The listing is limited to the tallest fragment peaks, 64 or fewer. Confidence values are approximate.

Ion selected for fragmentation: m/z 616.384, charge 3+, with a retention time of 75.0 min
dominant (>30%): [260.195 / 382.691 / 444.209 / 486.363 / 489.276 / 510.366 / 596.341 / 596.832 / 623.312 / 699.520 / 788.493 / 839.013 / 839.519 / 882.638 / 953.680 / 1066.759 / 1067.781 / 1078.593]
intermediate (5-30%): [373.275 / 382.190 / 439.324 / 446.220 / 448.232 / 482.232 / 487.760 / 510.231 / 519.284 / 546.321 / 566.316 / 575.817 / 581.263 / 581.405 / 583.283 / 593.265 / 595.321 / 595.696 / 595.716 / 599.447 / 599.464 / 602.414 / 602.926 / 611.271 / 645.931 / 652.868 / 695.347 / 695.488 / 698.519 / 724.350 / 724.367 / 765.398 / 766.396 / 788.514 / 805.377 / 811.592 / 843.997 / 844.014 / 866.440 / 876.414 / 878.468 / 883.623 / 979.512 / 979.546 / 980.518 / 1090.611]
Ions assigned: 260.195 = y2, 373.275 = y3, 382.190 = b7-H2O 2+, 444.209 = b4, 486.363 = y4, 566.316 = b11-H2O 2+, 599.447 = y5, 602.414 = y11 2+, 645.931 = y12 2+, 698.519 = y6, 788.493 = y15 2+, 811.592 = y7, 839.013 = y16 2+, 839.519 = y16 2+ 13C, 882.638 = y8, 953.680 = y9, 1066.759 = y10
Top hit: [Carbamidomethyl]-LTGDLSHLAAIVILLLK [probable]
PTMs: carbamidomethylation on the N-terminus
Theoretical neutral mass: 1846.1292 Da
Explained intensity: 39%
Bond coverage: 14 of 16
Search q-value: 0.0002
Protein: ER lumen protein-retaining receptor 2 (KDELR2, P33947)
Residues: 6-22
Protein's organism: Homo sapiens
Precursor neutral mass: 1846.130 Da

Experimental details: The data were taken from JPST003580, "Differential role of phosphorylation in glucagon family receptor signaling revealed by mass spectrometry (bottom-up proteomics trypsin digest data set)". The sample was taken from Homo sapiens. The sample: strain: FreeStyle 293-F; material: cells; treatment: vehicle (DMSO); time: 10 min. Enzyme used for proteolysis: trypsin.